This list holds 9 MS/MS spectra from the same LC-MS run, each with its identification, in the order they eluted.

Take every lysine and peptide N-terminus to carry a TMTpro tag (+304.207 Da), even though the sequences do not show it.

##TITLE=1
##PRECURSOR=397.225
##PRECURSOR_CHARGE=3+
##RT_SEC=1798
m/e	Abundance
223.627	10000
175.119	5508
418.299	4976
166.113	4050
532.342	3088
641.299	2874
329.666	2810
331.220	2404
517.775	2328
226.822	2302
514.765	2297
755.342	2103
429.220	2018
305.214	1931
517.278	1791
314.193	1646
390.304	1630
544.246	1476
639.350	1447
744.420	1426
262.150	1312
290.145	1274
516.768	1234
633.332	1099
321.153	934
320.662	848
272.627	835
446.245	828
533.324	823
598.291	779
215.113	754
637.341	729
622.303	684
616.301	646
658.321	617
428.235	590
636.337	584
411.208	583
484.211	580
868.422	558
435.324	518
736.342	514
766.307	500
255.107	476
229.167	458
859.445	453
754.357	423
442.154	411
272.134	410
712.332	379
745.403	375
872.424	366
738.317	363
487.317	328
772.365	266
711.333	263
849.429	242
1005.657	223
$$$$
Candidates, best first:
  LNPDDRR (very strong, 99%)
Calculated mass: 1188.6536 Da
Bonds covered: 5 of 6
Identified fragments: 223.627 = y3 2+; 175.119 = y1; 418.299 = b1; 166.113 = y2 2+; 532.342 = b2; 641.299 = y5-NH3; 329.666 = y5 2+; 331.220 = y2; 755.342 = y6-NH3; 429.220 = y3-NH3; 305.214 = whole tag; 314.193 = y2-NH3; 390.304 = a1; 544.246 = y4-NH3; 744.420 = b4; 321.153 = y5-NH3 2+; 320.662 = y5-H2O 2+; 272.627 = y4-NH3 2+; 446.245 = y3; 215.113 = y3-NH3 2+; 658.321 = y5; 428.235 = y3-H2O; 484.211 = internal PDDR; 859.445 = b5; 754.357 = y6-H2O; 442.154 = internal NPDD; 272.134 = y4-H2O 2+; 772.365 = y6

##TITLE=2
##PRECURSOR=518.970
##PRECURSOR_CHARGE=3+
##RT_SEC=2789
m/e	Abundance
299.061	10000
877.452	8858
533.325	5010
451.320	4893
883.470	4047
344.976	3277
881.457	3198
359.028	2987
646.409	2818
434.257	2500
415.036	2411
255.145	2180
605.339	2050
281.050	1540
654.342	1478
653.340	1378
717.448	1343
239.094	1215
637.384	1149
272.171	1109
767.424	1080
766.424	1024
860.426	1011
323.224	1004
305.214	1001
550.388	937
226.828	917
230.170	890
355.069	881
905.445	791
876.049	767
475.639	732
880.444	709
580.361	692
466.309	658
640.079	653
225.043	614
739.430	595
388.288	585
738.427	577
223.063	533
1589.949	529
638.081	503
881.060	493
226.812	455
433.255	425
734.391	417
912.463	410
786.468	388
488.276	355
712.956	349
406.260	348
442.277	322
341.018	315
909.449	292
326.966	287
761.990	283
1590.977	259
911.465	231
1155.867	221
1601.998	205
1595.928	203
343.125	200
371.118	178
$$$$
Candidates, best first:
  EVIASNGEK (very strong, 99%)
Calculated mass: 1553.8910 Da
Bonds covered: 7 of 8
Identified fragments: 533.325 = b2; 451.320 = y1; 646.409 = b3; 434.257 = b1; 717.448 = b4; 637.384 = y3; 305.214 = whole tag; 580.361 = y2; 786.468 = b5-H2O; 406.260 = a1

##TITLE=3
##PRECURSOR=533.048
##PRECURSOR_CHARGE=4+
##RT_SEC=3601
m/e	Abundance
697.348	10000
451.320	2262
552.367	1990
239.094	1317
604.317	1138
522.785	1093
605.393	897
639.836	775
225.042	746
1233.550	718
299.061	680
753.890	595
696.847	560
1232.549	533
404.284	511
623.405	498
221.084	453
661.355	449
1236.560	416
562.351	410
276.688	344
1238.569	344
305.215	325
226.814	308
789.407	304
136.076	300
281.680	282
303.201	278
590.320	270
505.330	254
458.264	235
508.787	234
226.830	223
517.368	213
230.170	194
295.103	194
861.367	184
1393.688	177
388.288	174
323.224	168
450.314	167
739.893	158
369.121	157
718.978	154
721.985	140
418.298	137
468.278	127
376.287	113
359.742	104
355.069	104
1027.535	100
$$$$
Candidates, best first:
  IDRPEEYADIATK (very strong, 99%)
Calculated mass: 2128.1661 Da
Bonds covered: 9 of 12
Identified fragments: 697.348 = b9 2+; 451.320 = y1; 552.367 = y2; 604.317 = b7 2+; 522.785 = b6 2+; 605.393 = y3-H2O; 639.836 = b8 2+; 753.890 = b10 2+; 623.405 = y3; 276.688 = y2 2+; 305.215 = whole tag; 789.407 = b11 2+; 136.076 = immonium Y; 303.201 = y3-H2O 2+; 505.330 = a2; 458.264 = b5 2+; 1393.688 = b9; 418.298 = b1; 359.742 = y4-H2O 2+; 1027.535 = b6-NH3

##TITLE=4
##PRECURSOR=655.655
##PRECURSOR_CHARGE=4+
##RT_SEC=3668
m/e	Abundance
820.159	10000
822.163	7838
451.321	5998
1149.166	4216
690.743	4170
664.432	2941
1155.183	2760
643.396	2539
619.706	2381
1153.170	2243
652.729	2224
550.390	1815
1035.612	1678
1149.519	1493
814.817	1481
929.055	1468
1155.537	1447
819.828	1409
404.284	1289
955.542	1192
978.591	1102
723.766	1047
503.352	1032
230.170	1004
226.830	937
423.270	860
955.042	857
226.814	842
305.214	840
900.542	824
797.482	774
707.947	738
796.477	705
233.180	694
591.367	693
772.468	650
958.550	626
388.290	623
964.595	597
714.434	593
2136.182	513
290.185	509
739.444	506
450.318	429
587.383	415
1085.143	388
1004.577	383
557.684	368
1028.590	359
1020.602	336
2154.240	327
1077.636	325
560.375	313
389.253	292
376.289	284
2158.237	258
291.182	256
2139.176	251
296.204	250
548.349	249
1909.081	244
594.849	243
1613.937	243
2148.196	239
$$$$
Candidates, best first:
  VVWRPGKPAAEGVNVK (very strong, 99%)
Calculated mass: 2618.5842 Da
Bonds covered: 11 of 15
Identified fragments: 451.321 = y1; 690.743 = b14 3+; 664.432 = y3; 619.706 = b12 3+; 652.729 = b13 3+; 550.390 = y2; 1035.612 = b14 2+; 929.055 = b12 2+; 404.284 = b1; 978.591 = b13 2+; 723.766 = b15 3+; 503.352 = b2; 423.270 = b4 2+; 305.214 = whole tag; 900.542 = b11 2+; 707.947 = b7-NH3 2+; 739.444 = y15 3+; 587.383 = internal PGK; 1085.143 = b15 2+; 557.684 = b10 3+; 1020.602 = y7; 376.289 = a1; 594.849 = y9 2+

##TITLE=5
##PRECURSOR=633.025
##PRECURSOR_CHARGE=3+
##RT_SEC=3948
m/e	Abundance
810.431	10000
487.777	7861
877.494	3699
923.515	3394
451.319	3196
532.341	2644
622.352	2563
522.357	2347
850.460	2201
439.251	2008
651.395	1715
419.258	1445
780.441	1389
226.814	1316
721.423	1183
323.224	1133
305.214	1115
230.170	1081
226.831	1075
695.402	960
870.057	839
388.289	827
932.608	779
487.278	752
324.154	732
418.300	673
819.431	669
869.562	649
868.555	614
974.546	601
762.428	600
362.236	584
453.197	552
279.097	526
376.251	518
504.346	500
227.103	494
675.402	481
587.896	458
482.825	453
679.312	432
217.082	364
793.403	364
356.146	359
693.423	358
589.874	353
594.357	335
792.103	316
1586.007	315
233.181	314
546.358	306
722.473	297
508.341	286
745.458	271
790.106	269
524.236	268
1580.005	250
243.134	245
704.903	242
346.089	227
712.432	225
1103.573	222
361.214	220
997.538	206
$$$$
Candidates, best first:
  NLYDLPPEEAK (very strong, 99%)
Calculated mass: 1896.0490 Da
Bonds covered: 10 of 10
Identified fragments: 810.431 = b4; 487.777 = y6 2+; 877.494 = y5; 923.515 = b5; 451.319 = y1; 532.341 = b2; 522.357 = y2; 439.251 = y5 2+; 651.395 = y3; 419.258 = b1; 780.441 = y4; 305.214 = whole tag; 695.402 = b3; 324.154 = internal PPE; 974.546 = y6; 762.428 = y4-H2O; 453.197 = internal PPEE; 279.097 = internal YD; 504.346 = a2; 227.103 = internal PE; 793.403 = b4-NH3; 356.146 = internal PEE; 524.236 = internal PPEEA

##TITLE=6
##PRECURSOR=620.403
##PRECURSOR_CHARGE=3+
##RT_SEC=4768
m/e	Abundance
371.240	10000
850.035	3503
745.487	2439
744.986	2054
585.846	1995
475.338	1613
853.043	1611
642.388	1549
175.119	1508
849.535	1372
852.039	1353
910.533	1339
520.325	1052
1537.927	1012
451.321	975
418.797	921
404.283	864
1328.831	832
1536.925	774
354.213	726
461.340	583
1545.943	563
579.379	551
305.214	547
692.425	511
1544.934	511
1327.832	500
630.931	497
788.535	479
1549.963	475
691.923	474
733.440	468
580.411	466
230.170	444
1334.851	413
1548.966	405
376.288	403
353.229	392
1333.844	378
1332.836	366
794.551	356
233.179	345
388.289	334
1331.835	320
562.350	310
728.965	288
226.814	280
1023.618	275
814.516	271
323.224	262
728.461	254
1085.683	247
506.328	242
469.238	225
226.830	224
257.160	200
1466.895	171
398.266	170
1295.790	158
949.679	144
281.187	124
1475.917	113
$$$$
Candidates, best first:
  VKLPLTLDPVR (very strong, 99%)
Calculated mass: 1858.1901 Da
Bonds covered: 7 of 10
Identified fragments: 371.240 = y3; 745.487 = b8 2+ isotope; 744.986 = b8 2+; 475.338 = b3 2+; 175.119 = y1; 910.533 = y8; 418.797 = b2 2+; 404.283 = b1; 354.213 = y3-NH3; 305.214 = whole tag; 630.931 = b6 2+; 580.411 = b5 2+; 376.288 = a1; 353.229 = y3-H2O; 728.965 = y10 2+ isotope; 1023.618 = y9; 728.461 = y10 2+; 469.238 = y4-NH3; 257.160 = y2-NH3; 949.679 = b3

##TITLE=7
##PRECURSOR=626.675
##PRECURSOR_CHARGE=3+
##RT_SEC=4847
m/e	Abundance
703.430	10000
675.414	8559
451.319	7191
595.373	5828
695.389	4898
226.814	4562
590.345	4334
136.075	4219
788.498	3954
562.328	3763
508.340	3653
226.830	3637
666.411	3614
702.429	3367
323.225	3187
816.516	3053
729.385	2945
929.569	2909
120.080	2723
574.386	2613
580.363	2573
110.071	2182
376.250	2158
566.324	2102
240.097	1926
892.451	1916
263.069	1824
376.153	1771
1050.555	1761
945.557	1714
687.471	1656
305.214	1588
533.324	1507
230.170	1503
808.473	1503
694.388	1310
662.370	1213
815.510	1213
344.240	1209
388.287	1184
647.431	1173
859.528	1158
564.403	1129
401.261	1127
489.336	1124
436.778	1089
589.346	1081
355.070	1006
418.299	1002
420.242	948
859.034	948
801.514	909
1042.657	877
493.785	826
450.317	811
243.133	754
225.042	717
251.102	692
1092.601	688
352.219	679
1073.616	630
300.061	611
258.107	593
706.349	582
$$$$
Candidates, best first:
  NFYYFQM[Oxidation]LK (very strong, 98%)
Calculated mass: 1877.0043 Da
Bonds covered: 5 of 8
Identified fragments: 451.319 = y1; 136.075 = immonium Y; 729.385 = b3; 120.080 = immonium F; 566.324 = b2; 892.451 = b4; 305.214 = whole tag; 564.403 = y2; 493.785 = y5 2+

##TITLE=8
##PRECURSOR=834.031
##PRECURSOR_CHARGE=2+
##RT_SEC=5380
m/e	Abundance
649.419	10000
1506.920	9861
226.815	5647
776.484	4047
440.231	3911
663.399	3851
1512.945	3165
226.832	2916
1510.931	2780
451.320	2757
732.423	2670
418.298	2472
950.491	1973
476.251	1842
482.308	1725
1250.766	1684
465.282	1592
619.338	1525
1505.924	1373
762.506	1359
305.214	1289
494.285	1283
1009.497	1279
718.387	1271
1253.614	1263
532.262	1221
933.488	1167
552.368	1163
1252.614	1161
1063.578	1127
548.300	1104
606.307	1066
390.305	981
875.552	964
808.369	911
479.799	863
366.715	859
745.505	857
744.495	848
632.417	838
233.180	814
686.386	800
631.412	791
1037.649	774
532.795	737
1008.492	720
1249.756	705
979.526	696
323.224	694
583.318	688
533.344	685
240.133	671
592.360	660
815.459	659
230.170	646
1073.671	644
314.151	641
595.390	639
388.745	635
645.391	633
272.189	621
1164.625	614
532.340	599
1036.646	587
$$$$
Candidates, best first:
  LNVLTLNLPPLR (strong, 90%)
Calculated mass: 1666.0466 Da
Bonds covered: 6 of 11
Identified fragments: 418.298 = b1; 482.308 = y4; 465.282 = y4-NH3; 305.214 = whole tag; 390.305 = a1; 744.495 = b4; 631.412 = b3; 1249.756 = y11; 595.390 = y5; 532.340 = b2; 1036.646 = y9

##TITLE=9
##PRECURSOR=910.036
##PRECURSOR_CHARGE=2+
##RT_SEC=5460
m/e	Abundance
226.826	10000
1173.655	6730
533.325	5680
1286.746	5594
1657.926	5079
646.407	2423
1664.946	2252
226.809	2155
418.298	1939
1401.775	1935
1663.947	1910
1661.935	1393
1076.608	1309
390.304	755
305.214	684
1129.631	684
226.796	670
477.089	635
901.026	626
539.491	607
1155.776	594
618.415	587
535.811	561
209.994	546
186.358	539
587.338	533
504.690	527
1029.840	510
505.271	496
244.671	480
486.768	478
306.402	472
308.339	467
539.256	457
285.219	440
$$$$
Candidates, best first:
  IDLPPFTLIGATTR (strong, 90%)
Calculated mass: 1818.0576 Da
Bonds covered: 5 of 13
Identified fragments: 1173.655 = y11; 533.325 = b2; 1286.746 = y12; 646.407 = b3; 418.298 = b1; 1401.775 = y13; 1076.608 = y10; 390.304 = a1; 305.214 = whole tag; 901.026 = p-H2O 2+; 618.415 = a3; 587.338 = y11 2+; 505.271 = y5

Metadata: For digestion, trypsin was used. Source instrument: Orbitrap Fusion Lumos.